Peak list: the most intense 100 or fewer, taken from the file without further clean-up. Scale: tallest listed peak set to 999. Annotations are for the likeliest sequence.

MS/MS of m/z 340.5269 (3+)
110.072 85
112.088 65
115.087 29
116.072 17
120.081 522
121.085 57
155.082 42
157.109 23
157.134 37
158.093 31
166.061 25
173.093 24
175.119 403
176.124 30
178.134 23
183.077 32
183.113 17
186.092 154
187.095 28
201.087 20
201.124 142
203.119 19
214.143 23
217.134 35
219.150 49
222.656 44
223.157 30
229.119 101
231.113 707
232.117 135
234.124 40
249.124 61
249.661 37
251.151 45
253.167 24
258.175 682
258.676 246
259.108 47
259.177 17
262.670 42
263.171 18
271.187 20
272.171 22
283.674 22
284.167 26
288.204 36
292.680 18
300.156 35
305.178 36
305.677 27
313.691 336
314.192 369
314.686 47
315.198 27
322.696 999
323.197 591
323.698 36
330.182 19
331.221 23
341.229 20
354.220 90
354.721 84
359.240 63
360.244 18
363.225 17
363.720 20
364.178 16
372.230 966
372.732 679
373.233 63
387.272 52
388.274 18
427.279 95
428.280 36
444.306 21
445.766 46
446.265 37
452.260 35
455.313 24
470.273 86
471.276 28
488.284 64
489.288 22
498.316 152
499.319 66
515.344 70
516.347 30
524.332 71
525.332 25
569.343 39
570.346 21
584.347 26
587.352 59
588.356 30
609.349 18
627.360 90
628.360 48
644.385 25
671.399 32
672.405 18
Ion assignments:
mz,ion
322.696,y(5) 2+
372.230,y(6) 2+
258.175,y(4) 2+
372.732,y(6) 2+ isotope
323.197,y(5) 2+ isotope
120.081,F immonium
175.119,y(1)
314.192,y(2)-NH3
313.691,y(5)-H2O 2+
258.676,y(4) 2+ isotope
498.316,y(4)-NH3
201.124,int VE-CO
229.119,int VE
427.279,y(3)-NH3
627.360,y(5)-NH3
470.273,int EALR
515.344,y(4)
499.319,y(4)-NH3 isotope
112.088,R-NH3 immonium
373.233,y(6) 2+ 2nd isotope
249.124,a(2)
121.085,F immonium isotope
628.360,y(5)-NH3 isotope
259.108,b(2)-H2O
445.766,y(7) 2+
222.656,y(3) 2+
249.661,y(4)-NH3 2+
446.265,y(7) 2+ isotope
428.280,y(3)-NH3 isotope
323.698,y(5) 2+ 2nd isotope
300.156,int VEA
183.077,int EA-H2O
158.093,y(1)-NH3
176.124,y(1) isotope
516.347,y(4) isotope
471.276,int EALR isotope
315.198,y(2)-NH3 isotope
644.385,y(5)
173.093,int EA-CO
214.143,y(3)-NH3 2+
331.221,y(2)
157.109,y(1)-H2O
444.306,y(3)
201.087,int EA
363.720,y(6)-NH3 2+
341.229,int ALR
259.177,y(4) 2+ 2nd isotope
363.225,y(6)-H2O 2+
Matches:
* EFVEALRR, probability 99%
Calculated monoisotopic mass: 1018.5560 Da | Protein's organism: Homo sapiens | Precursor neutral mass: 1018.559 Da

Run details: Organism of origin: Homo sapiens. Digestion protease: trypsin. Note that fragmentation was by HCD.